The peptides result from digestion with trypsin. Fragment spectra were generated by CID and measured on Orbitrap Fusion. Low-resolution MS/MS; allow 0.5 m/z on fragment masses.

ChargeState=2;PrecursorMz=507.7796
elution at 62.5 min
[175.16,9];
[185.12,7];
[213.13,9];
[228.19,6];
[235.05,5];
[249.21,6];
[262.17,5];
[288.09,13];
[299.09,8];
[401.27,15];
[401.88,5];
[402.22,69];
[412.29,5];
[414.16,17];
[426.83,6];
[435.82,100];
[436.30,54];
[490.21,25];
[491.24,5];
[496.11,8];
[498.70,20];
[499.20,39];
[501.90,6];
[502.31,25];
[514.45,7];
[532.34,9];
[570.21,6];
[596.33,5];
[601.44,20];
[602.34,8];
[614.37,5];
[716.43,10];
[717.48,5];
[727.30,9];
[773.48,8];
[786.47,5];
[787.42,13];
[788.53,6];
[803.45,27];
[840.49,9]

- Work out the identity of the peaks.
  175.16 [y_1 +R]; 288.09 [y_2 +L]; 401.27 [y_3 +I]; 514.45 [y_4 +L]; 601.44 [y_5 +S]; 716.43 [y_6 +D]; 773.48 [y_7 +G]; 435.82 [y_8^2 +P]; 299.09 [b_4]; 414.16 [b_5 +D]; 614.37 [b_7 +SL]; 727.30 [b_8 +I]; 840.49 [b_9 +L]; 596.33 [b_7-H2O]; 499.20 [parent-H2O^2]; 602.34 [y_5+i]; 717.48 [y_6+i]

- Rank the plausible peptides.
  SGPGDSLILR (very high, 99%)